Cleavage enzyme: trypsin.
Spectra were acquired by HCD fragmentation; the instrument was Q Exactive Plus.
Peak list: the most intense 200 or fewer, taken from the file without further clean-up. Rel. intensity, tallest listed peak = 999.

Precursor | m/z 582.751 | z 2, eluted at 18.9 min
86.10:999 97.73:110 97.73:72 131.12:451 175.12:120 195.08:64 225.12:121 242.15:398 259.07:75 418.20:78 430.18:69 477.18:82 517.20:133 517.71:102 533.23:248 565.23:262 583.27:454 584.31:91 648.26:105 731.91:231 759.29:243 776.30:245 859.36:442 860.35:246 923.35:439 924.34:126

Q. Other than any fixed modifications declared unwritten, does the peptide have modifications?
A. Yes, the peptide bears oxidation on M3.

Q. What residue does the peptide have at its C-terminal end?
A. Residue: arginine (R).

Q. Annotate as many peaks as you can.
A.
mz,ion
175.12,y1 +R
418.20,y3 +NE
533.23,y4 +D
648.26,y5 +D
776.30,y6 +Q
923.35,y7 +M[Oxidation]
242.15,b2 +LQ
759.29,y6-NH3
859.36,y7-CH4SO
517.20,y8-H2O++
225.12,b2-NH3
86.10,immonium L/I
517.71,y8-H2O++ M+1
924.34,y7 M+1

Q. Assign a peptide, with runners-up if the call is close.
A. LQM[Oxidation]QDDNER
Est. probability: 0.99
Close rivals: none

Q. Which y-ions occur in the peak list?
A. y1, y3, y4, y5, y6 and y7.

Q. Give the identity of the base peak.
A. m/z 86.10 corresponds to immonium L/I, i.e. the immonium ion of leucine or isoleucine.

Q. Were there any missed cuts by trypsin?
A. It has none.